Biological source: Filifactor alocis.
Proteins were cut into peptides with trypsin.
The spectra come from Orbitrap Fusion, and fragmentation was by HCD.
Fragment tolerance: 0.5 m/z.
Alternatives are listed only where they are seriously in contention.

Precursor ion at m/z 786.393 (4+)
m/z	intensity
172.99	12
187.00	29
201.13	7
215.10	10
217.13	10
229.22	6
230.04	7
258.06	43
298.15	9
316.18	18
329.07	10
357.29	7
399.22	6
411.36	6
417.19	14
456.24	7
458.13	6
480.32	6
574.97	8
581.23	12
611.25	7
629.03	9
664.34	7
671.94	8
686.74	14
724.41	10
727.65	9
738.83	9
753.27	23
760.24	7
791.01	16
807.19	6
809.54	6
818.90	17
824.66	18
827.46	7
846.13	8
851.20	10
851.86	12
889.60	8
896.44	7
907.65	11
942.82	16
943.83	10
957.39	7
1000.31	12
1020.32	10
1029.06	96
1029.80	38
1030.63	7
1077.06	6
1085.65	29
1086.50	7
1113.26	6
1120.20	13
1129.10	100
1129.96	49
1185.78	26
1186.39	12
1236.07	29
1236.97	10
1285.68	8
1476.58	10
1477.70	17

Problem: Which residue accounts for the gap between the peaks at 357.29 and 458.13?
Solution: Difference 100.84, in line with threonine (T) (residue mass 101.05).

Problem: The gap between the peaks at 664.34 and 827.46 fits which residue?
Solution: The peaks are 163.12 apart, matching tyrosine (Y) with residue mass 163.06.

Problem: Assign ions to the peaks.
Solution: {"y(3) +WFK": 480.32, "y(5) +IA": 664.34, "y(6) +Y": 827.46, "y(12)": 1476.58, "y(12)++": 738.83, "y(14)++ +SH": 851.20, "y(15)++ +I": 907.65, "y(16)++ +A": 942.82, "y(16)+++": 629.03, "y(17)++ +D": 1000.31, "y(18)++ +G": 1029.06, "y(19)++ +I": 1085.65, "y(19)+++": 724.41, "y(20)++ +S": 1129.10, "y(20)+++": 753.27, "y(21)++ +L": 1185.78, "y(21)+++": 791.01, "y(22)++ +T": 1236.07, "y(22)+++": 824.66, "y(23)++ +V": 1285.68, "b(3) +AGE": 258.06, "b(4) +V": 357.29, "b(5) +T": 458.13, "y(6)-H2O": 809.54, "y(20)-H2O++": 1120.20, "a(3)": 230.04}

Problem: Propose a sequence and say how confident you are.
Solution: AGEVTDVTLSIGDAISHPNTAEHYIAWFK (very strong, 99%)

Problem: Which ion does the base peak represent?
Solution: The ion at m/z 1129.10 is y(20)++, corresponding to the last 20 residues (SIGDAISHPNTAEHYIAWFK), charge 2+.

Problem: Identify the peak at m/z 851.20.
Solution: The signal at m/z 851.20 is annotated y(14)++: the last 14 residues (SHPNTAEHYIAWFK), charge 2+.